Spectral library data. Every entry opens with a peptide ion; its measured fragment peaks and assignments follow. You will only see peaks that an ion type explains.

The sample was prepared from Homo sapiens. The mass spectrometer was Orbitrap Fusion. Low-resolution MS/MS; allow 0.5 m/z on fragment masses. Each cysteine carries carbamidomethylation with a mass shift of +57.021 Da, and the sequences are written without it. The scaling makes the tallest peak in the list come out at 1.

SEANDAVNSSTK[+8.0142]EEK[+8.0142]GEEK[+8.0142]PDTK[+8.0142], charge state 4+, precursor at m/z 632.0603
<pre>
(189.00 0.87) [a2];
(217.03 0.74) [b2];
(256.09 0.41) [y2];
(468.24 0.45) [y4];
(604.31 0.33) [y5];
(613.92 0.17) [y16^3];
(670.59 0.19) [y18^3];
(708.66 0.18) [y19^3];
(733.31 0.19) [y6];
(862.82 0.35) [y15^2];
(920.43 1.00) [y16^2];
(969.59 0.36) [y17^2];
(1005.15 0.33) [y18^2]
</pre>
How sure: confident

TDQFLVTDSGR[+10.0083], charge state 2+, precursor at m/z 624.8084
<pre>
(120.09 0.27) [imm F];
(167.03 0.13) [y1-H2O];
(185.08 0.30) [y1];
(189.05 0.14) [a2];
(217.10 0.34) [b2];
(329.17 0.65) [y3];
(345.09 0.41) [b3];
(444.12 0.17) [y4];
(492.21 0.22) [b4];
(545.27 0.75) [y5];
(546.14 0.17) [y5+i];
(644.29 1.00) [y6];
(645.23 0.26) [y6+i];
(757.39 0.97) [y7];
(758.34 0.36) [y7+i];
(904.44 0.79) [y8];
(905.43 0.29) [y8+i];
(1032.42 0.14) [y9]
</pre>
How sure: confident

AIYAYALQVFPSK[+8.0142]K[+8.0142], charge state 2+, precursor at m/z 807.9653
<pre>
(136.01 1.00) [imm Y];
(155.08 0.26) [y1];
(157.07 0.61) [a2];
(185.05 0.63) [b2];
(348.20 0.40) [b3];
(419.18 0.25) [b4];
(475.25 0.81) [y4];
(622.39 0.40) [y5];
(716.13 0.29) [y12^2];
(721.50 0.34) [y6];
(832.57 0.27) [y7-NH3];
(849.60 0.50) [y7];
(962.59 0.44) [y8];
(1033.57 0.43) [y9];
(1196.68 0.37) [y10];
(1267.57 0.29) [y11]
</pre>
How sure: confident